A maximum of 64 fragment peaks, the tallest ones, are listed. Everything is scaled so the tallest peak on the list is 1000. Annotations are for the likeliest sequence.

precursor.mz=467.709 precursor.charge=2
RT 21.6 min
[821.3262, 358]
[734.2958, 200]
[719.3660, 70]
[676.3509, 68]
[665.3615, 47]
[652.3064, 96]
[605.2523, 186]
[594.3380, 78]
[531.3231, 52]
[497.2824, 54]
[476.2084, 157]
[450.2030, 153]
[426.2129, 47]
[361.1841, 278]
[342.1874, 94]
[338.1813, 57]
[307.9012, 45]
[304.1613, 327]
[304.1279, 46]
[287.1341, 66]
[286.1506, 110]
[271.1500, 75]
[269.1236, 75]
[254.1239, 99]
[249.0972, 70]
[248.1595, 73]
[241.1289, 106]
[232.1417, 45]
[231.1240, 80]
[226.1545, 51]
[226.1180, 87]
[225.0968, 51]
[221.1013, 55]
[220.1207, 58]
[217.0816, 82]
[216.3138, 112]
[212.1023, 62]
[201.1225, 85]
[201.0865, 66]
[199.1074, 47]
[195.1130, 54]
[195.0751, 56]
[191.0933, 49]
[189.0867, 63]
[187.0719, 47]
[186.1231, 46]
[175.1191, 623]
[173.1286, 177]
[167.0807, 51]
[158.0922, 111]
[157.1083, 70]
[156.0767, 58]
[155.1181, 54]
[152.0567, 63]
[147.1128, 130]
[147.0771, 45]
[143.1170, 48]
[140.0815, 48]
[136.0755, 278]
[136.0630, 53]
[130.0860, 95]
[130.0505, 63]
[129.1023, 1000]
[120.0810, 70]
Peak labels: [(157.1083, "y1-H2O+"), (158.0922, "y1-NH3+"), (173.1286, "a2+"), (175.1191, "y1+"), (201.1225, "b2+"), (361.1841, "y3+"), (476.2084, "y4+"), (605.2523, "y5+"), (734.2958, "y6+"), (821.3262, "y7+")]
Match: LSEEDADR (prob. 99%)
Elemental formula: C36H59N11O18
Theoretical neutral mass: 933.4040 Da
Matched intensity: 31%
Backbone bonds with an ion: 6 of 7
Measured neutral mass: 933.403 Da
Order taken from the database: A6-D7

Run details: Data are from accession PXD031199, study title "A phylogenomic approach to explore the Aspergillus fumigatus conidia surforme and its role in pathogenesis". The enzyme used for digestion was trypsin. Tandem mass spectra were obtained on Q Exactive HF.